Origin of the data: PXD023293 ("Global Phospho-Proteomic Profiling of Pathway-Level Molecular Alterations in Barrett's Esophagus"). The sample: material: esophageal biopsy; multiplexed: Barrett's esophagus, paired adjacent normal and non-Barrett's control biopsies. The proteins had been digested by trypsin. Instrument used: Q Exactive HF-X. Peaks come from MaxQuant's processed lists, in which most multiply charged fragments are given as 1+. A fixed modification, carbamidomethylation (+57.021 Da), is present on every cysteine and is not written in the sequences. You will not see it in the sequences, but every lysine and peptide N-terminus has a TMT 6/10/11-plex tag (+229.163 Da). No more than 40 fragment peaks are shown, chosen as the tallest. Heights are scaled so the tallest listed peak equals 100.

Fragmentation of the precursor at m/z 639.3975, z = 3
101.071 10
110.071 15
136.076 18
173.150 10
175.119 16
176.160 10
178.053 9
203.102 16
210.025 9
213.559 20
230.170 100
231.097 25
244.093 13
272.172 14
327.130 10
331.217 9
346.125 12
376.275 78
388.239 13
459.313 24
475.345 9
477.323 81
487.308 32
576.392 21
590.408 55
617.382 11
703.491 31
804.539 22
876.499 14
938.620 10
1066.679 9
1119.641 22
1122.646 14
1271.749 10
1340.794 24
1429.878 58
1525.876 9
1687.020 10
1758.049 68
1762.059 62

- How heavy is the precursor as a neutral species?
  1915.171 Da, from (m/z − 1.00728) × 3.

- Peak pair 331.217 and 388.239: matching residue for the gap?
  Difference 57.022, in line with glycine (G) (residue mass 57.021).

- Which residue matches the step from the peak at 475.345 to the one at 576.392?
  Observed difference: 101.047. Matching residue: threonine (T). Residue mass: 101.048.

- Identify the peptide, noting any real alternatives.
  - TGVPVKGQDTVK | 0.99

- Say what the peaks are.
  101.071 (immonium Q); 230.170 (cleaved tag); 331.217 (b1); 376.275 (y1); 388.239 (b2); 459.313 (a3); 475.345 (y2); 487.308 (b3); 576.392 (y3); 617.382 (y7^2+); 876.499 (y6); 1340.794 (b9); 1429.878 (y9)